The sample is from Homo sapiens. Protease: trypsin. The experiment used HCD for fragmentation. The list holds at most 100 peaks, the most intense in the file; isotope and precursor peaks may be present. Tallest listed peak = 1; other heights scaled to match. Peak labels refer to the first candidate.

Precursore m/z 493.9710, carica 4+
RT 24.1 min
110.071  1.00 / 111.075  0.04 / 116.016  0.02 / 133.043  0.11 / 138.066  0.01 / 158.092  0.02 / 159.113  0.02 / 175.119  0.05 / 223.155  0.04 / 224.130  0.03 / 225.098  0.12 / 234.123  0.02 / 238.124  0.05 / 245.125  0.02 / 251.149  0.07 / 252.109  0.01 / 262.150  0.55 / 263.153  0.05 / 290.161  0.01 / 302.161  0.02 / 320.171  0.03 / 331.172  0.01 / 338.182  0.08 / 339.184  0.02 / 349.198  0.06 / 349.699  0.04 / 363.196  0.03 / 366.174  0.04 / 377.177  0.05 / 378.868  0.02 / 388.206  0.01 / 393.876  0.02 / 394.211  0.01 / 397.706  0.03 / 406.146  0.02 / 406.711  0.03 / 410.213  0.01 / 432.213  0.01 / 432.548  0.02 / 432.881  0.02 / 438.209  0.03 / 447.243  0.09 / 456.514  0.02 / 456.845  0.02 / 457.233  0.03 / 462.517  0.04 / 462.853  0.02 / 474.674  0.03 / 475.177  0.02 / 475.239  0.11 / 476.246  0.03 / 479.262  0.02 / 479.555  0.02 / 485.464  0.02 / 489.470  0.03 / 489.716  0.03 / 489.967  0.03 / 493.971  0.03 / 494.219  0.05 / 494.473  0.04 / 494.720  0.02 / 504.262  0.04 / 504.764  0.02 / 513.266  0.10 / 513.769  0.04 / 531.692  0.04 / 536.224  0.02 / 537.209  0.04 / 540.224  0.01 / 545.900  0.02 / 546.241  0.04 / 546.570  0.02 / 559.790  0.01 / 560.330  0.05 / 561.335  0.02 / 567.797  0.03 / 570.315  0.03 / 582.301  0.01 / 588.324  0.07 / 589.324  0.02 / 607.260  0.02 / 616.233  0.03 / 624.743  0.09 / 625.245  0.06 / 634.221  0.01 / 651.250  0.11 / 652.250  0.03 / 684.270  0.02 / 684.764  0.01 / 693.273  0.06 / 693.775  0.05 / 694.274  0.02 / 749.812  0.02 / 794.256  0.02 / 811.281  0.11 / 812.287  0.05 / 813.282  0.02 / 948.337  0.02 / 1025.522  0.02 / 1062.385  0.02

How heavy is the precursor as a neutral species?
A neutral mass of 1971.855 Da follows from (m/z − 1.00728) × 4.

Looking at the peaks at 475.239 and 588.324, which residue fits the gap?
With a residue mass of 113.084, leucine or isoleucine (L/I) matches the gap of 113.085.

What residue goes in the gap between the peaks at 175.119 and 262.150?
Observed difference: 87.031. Matching residue: serine (S). Residue mass: 87.032.

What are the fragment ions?
110.07 imm(H), 111.08 imm(H) M+1, 133.04 imm(C(cam)), 158.09 y1-NH3, 175.12 y1, 223.16 int LH-CO, 225.10 b2, 238.12 b4++, 245.13 y2-NH3, 251.15 int LH, 252.11 int NH, 262.15 y2, 263.15 y2 M+1, 320.17 b3-H2O, 338.18 b3, 339.18 b3 M+1, 363.20 b6++, 377.18 y3, 388.21 int HLH, 397.71 b7-H2O++, 406.15 y6++, 406.71 b7++, 438.21 int HSVN, 447.24 b8-H2O++, 457.23 b4-H2O, 462.52 y11+++, 462.85 y11+++ M+1, 474.67 y7++, 475.18 y7++ M+1, 475.24 b4, 476.25 b4 M+1, 479.56 b12+++, 489.47 prec-H2O++++, 489.72 prec-NH3++++, 489.97 prec-NH3++++ M+1, 493.97 prec++++, 494.22 prec++++ M+1, 494.47 prec++++ M+2, 494.72 prec++++ M+3, 504.26 b9-H2O++, 504.76 b9-H2O++ M+1, 513.27 b9++, 513.77 b9++ M+1, 531.69 y8++, 537.21 y4, 545.90 y13+++, 560.33 a5, 561.34 a5 M+1, 570.32 b5-H2O, 588.32 b5, 589.32 b5 M+1, 616.23 y10-NH3++, 624.74 y10++, 625.25 y10++ M+1, 634.22 y5-NH3, 651.25 y5, 652.25 y5 M+1, 684.27 y11-H2O++, 693.27 y11++, 693.78 y11++ M+1, 694.27 y11++ M+2, 749.81 y12++, 794.26 y6-NH3, 811.28 y6, 812.29 y6 M+1, 948.34 y7, 1025.52 b9, 1062.39 y8

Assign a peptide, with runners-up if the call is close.
HSLHLHSVNHC(cam)NC(cam)N(deam)SR
How sure: 0.99
Other possibilities: none found

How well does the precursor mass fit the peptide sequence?
Against the calculated m/z of 493.9708, the error is +0.4 ppm.